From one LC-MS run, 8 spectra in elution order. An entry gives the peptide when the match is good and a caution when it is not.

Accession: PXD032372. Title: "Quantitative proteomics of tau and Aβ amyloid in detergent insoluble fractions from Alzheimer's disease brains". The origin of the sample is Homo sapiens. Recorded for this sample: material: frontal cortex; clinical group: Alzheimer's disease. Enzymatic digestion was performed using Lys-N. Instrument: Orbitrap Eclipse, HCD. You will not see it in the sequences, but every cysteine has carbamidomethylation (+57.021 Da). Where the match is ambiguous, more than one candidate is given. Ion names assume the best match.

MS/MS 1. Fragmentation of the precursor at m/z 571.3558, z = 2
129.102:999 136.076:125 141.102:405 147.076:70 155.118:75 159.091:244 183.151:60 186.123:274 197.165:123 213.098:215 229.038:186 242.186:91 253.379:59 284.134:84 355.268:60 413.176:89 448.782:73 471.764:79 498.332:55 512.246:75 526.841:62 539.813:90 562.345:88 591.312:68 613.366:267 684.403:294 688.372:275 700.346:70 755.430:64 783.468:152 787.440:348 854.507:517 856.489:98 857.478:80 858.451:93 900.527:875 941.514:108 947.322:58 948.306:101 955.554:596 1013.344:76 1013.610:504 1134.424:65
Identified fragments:
* 147.076 = y2 +GA
* 688.372 = y7
* 787.440 = y8 +V
* 900.527 = y9 +L
* 1013.610 = y10 +L
* 242.186 = b2 +KL
* 355.268 = b3 +L
* 448.782 = b8²⁺
* 562.345 = precursor-H2O²⁺
Likeliest peptide: KLLVQRASVGA - firm, 99%
Theoretical neutral mass: 1140.6979 Da
Mass error: -0.7 ppm
Backbone bonds with an ion: 6 of 10
Probable second peptide in the scan: KIVRASNGDAWVEAHG, charge 3, m/z 570.63; its peaks: y2 213.098, y3 284.134, y4 413.176, y5 512.246, b9 941.514

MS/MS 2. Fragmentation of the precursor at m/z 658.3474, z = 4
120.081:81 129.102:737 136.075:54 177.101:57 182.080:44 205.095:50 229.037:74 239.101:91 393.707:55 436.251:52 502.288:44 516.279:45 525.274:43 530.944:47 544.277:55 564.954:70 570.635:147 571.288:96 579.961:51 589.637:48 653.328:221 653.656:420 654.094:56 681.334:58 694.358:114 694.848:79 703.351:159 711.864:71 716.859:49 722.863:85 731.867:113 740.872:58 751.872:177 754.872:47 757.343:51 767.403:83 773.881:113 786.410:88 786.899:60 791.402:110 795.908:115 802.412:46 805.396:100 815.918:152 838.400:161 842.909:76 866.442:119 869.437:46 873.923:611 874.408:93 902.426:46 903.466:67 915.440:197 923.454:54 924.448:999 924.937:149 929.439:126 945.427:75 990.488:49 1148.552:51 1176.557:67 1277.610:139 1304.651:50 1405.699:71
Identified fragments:
* 694.358 = y12²⁺
* 751.872 = y13²⁺ +D
* 815.918 = y14²⁺ +K
* 544.277 = y14³⁺
* 866.442 = y15²⁺ +T
* 786.410 = b7
* 393.707 = b7²⁺
* 654.094 = precursor-NH3⁴⁺
Likeliest peptide: KRETGVDLTKDNMALQRVREAAE - tentative, 60%

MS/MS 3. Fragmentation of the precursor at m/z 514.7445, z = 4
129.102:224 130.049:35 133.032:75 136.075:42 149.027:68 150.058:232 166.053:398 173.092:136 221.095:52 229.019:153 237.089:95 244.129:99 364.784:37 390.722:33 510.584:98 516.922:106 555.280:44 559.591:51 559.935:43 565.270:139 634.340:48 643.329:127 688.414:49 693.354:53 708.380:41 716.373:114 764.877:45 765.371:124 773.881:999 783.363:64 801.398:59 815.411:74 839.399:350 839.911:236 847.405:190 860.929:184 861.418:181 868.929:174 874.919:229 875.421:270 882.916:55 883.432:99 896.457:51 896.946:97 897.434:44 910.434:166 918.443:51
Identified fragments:
* 166.053 = y1 +M[Oxidation]
* 237.089 = y2 +A
* 716.373 = b12²⁺
* 773.881 = b13²⁺ +D
* 839.399 = b14²⁺ +M
* 559.935 = b14³⁺
* 874.919 = b15²⁺ +A
* 910.434 = b16²⁺ +A
* 173.092 = y2-CH4SO
* 244.129 = y3-CH4SO
* 390.722 = b7-NH3²⁺
* 764.877 = b13-H2O²⁺
* 765.371 = b13-NH3²⁺
* 136.075 = imm(Y)
* 875.421 = b15²⁺ M+1
Likeliest peptide: KARLAEQAERYDDMAAAM[Oxidation] - good, 90%
Theoretical neutral mass: 2054.9514 Da
Mass error: -1.2 ppm
Backbone bonds with an ion: 6 of 17

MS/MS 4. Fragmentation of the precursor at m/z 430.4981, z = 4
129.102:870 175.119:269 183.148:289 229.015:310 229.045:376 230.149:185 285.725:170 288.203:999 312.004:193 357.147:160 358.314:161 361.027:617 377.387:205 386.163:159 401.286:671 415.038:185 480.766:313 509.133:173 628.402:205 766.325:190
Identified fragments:
* 175.119 = y1 +R
* 288.203 = y2 +L
* 401.286 = y3 +L
* 230.149 = b2 +KT
* 480.766 = b10²⁺
Likeliest peptide: KTPIAAGHPSMNLLLR - good, 90%
Theoretical neutral mass: 1717.9661 Da
Mass error: -1.7 ppm
Backbone bonds with an ion: 5 of 15

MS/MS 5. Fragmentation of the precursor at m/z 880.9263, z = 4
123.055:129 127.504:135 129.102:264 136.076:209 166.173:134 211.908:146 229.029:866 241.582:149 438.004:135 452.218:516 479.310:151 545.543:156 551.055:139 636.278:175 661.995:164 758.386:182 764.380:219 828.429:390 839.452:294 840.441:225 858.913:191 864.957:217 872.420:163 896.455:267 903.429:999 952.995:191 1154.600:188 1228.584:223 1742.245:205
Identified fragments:
* 636.278 = y5
* 903.429 = y8 +PGI
* 452.218 = y8²⁺
* 896.455 = b15²⁺
* 952.995 = b16²⁺ +L
* 1154.600 = b21²⁺
* 136.076 = imm(Y)
Likeliest peptide: KCDVDIRKDLYANTVLSGGTTM[Oxidation]YPGIADRM[Oxidation]Q - tentative, 60%

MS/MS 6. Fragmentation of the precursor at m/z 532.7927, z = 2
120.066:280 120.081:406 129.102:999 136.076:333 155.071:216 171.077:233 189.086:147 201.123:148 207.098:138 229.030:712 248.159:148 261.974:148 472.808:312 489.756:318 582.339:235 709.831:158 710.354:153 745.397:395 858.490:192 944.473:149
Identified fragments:
* 120.066 = y1 +T
* 207.098 = y2 +S
* 582.339 = b5
* 745.397 = b6 +Y
* 858.490 = b7 +L
* 189.086 = y2-H2O
* 136.076 = imm(Y)
Likeliest peptide: KGWPLYLST - firm, 98%
Theoretical neutral mass: 1063.5702 Da
Mass error: +0.6 ppm
Backbone bonds with an ion: 4 of 8

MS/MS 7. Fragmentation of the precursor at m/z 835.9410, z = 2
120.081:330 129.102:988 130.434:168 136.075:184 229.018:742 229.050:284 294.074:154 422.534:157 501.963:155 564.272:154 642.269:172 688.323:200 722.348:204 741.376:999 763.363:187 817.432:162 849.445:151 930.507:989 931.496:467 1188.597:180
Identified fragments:
* 741.376 = y7
* 817.432 = b8
* 930.507 = b9 +L
* 120.081 = imm(F)
Likeliest peptide: KQGAPTSFLPPEASQL - tentative, 60%

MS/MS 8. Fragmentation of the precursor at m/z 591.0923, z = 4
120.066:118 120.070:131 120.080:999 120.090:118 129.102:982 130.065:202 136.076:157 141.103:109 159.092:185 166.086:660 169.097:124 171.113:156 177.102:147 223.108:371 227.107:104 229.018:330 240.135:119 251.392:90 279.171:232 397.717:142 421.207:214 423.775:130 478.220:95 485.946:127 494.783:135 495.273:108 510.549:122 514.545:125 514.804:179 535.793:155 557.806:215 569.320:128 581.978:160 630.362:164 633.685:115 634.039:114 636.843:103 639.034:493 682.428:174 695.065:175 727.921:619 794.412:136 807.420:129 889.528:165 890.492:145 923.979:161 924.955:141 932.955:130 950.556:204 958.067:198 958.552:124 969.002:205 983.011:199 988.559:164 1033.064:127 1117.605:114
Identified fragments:
* 166.086 = y1 +F
* 279.171 = y2 +L
* 950.556 = y8
* 682.428 = b6
* 889.528 = b15²⁺
* 958.067 = b16²⁺ +H
* 639.034 = b16³⁺
* 695.065 = b18³⁺ +PA
* 240.135 = b2-NH3
* 120.080 = b2-H2O²⁺
Likeliest peptide: KQLAQIKEMVELPLRHPALF - good, 90%
Theoretical neutral mass: 2360.3402 Da
Mass error: -0.1 ppm
Backbone bonds with an ion: 6 of 19